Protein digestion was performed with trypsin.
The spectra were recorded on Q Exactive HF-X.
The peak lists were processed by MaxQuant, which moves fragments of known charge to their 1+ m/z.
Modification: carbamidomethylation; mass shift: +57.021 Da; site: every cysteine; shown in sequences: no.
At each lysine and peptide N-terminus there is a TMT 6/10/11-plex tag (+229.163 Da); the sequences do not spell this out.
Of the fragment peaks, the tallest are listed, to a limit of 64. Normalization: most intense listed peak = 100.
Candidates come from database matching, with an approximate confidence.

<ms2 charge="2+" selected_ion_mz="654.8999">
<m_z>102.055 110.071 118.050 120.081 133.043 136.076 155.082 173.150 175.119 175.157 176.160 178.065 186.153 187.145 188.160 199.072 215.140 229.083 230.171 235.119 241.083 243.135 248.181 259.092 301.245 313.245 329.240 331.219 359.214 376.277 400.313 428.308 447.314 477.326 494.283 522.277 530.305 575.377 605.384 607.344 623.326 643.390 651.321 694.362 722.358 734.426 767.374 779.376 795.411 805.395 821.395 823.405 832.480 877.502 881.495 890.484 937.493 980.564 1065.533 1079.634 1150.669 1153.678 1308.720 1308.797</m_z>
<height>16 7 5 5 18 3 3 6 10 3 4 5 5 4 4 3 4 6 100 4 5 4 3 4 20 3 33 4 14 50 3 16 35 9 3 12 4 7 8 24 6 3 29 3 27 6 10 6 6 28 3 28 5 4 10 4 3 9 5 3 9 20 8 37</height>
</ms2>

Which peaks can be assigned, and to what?
102.055 immonium E; 120.081 immonium F; 230.171 cleaved tag; 301.245 a1; 329.240 b1; 376.277 y1; 400.313 a2; 428.308 b2; 477.326 y2; 575.377 b3; 605.384 y3; 734.426 y4; 832.480 b5; 881.495 y5; 980.564 y6; 1308.797 prec

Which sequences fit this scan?
VVFEQTK, probability 99%

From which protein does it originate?
Triosephosphate isomerase (TPI1, P60174), residues 143 to 149.

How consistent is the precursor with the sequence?
Error -0.2 ppm vs. calculated m/z 654.9000.

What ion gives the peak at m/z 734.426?
That's y4 at m/z 734.426, in other words the last 4 residues (EQTK), charge 1+.

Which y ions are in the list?
y1, y2, y3, y4, y5 and y6.